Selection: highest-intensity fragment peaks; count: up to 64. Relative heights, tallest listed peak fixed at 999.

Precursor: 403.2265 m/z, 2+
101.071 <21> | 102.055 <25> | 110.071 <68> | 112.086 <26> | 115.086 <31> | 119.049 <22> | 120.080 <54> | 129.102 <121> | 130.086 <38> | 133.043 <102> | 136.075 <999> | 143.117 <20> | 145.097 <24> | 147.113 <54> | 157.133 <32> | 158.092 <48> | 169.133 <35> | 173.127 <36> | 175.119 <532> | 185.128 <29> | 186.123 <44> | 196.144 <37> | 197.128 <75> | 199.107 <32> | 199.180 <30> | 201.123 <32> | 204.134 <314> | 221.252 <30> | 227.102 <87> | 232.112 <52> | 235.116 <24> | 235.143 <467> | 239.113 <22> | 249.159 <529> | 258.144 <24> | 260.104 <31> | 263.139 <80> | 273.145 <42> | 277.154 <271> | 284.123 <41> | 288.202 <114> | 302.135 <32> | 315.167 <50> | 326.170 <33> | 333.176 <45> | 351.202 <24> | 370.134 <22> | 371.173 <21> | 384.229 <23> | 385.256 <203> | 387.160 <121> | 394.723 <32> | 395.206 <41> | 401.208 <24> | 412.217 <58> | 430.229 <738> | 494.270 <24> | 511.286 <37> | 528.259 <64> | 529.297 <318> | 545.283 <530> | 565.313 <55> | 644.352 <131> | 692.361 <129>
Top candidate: IYVPEGK 99%
PTMs: none
Theoretical neutral mass: 804.4382 Da
Precursor mass error: +0.4 ppm
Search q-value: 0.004
Stretches of unproven order: none
Peak annotations:
102.055: immonium E
129.102: y1-H2O
130.086: y1-NH3
136.075: immonium Y
147.113: y1
169.133: internal VP-CO
186.123: y2-H2O
197.128: internal VP
199.107: internal PE-CO
204.134: y2
227.102: internal PE
235.143: internal YV-CO
249.159: a2
263.139: internal YV
277.154: b2
284.123: internal PEG
315.167: y3-H2O
326.170: internal VPE
333.176: y3
412.217: y4-H2O
430.229: y4
511.286: y5-H2O
529.297: y5
692.361: y6

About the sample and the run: The sample analysed here came from Arabidopsis thaliana. Experimental condition: material: anthers; time: flower stage 12-15; genotype: wild type; extract: anti-FLAG immunoprecipitation. Cleavage enzyme: trypsin. Peptides were fragmented with HCD and the spectra were recorded on LTQ.